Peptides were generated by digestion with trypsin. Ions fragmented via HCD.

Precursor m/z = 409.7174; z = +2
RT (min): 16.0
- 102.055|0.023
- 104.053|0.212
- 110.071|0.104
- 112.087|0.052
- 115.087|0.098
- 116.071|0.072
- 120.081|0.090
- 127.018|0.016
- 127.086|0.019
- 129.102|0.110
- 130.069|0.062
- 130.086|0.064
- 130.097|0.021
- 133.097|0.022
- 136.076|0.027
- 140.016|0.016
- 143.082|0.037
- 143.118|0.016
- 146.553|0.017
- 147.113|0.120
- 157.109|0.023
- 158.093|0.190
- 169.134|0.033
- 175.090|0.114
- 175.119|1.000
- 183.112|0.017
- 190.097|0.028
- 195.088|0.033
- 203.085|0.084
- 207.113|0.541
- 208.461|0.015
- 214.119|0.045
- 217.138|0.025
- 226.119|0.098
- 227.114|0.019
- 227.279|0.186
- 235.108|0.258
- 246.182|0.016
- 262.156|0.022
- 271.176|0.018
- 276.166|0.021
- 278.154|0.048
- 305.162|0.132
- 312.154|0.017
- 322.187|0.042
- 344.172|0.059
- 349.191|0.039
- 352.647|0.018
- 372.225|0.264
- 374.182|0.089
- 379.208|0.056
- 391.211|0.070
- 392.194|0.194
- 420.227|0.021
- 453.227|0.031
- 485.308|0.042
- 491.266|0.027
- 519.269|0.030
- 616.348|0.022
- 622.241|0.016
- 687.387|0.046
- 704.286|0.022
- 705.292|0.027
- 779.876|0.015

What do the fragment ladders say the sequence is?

With a charge of 2+, the precursor at m/z 409.7174 amounts to 817.420 Da as a neutral molecule.

The y ladder begins at 19.018 (water plus a proton) and is read from the C-terminus:
y1 147.113: +128.095 = K
y3 372.225: +225.112 = tentatively P + Q, order unknown
y4 485.308: +113.083 = L/I
y5 616.348: +131.040 = M
y6 687.387: +71.039 = A
Remainder from the last y ion to MH+: 131.04 = M

Sequence with mass gaps: MAML[gap 225.112]K. I and L are not distinguished.

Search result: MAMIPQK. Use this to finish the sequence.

225.112 Da is PQ, whose residues add up to 225.111.
Total: 817.419 Da calculated, 817.420 Da from the precursor.

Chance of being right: 98%
Interpreted peaks:
mz,ion
104.053,immonium M
129.102,y1-H2O
130.086,y1-NH3
147.113,y1
175.090,a2
203.085,b2
372.225,y3
485.308,y4
616.348,y5
687.387,y6